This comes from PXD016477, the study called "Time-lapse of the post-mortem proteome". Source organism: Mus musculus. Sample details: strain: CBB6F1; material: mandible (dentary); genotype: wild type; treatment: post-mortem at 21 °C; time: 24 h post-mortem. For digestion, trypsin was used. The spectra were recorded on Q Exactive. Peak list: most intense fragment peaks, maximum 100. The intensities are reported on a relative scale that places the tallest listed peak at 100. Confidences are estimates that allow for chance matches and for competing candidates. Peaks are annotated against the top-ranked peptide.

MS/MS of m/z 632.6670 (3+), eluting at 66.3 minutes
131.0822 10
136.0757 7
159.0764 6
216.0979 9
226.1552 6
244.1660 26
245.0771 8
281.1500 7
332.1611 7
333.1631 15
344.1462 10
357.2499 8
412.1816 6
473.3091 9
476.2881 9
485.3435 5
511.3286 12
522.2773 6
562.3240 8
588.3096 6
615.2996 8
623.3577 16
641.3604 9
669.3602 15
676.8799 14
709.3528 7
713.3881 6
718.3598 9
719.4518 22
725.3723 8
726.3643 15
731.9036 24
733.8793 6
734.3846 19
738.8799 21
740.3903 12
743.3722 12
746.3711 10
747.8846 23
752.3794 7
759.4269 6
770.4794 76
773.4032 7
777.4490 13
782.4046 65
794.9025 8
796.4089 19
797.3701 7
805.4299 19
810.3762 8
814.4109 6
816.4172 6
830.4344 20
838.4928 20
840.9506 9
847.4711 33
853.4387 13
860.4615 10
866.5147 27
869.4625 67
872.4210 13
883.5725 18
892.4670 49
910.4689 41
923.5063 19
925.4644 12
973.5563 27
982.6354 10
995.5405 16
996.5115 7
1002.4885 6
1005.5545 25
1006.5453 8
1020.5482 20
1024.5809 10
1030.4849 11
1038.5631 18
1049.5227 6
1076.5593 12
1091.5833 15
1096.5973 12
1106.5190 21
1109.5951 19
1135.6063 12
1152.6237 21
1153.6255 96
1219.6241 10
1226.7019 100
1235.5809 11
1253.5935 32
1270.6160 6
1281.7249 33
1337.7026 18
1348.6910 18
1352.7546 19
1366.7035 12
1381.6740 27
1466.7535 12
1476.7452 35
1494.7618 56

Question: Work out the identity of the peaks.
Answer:
244.1660: y(2)
357.2499: y(3)
485.3435: y(4)
719.4518: y(6)
866.5147: y(7)
1096.5973: y(9)
1153.6255: y(10)
1281.7249: y(11)
641.3604: y(11)²⁺
1352.7546: y(12)
676.8799: y(12)²⁺
805.4299: y(14)²⁺
840.9506: y(15)²⁺
869.4625: y(16)²⁺
159.0764: b(2)
216.0979: b(3)
743.3722: b(8)
1030.4849: b(11)
226.1552: y(2)-H2O
1135.6063: y(10)-H2O
731.9036: y(13)-H2O²⁺
860.4615: y(16)-H2O²⁺
131.0822: a(2)
1002.4885: a(11)
476.2881: internal SFKL

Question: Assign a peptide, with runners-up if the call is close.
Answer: SAGAEQAKGTEFSFKLPK
Posterior probability: 0.99

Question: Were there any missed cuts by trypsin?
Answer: missed=2; after K8 and K15.

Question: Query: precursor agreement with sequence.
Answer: Expected m/z 632.6669; deviation +0.2 ppm.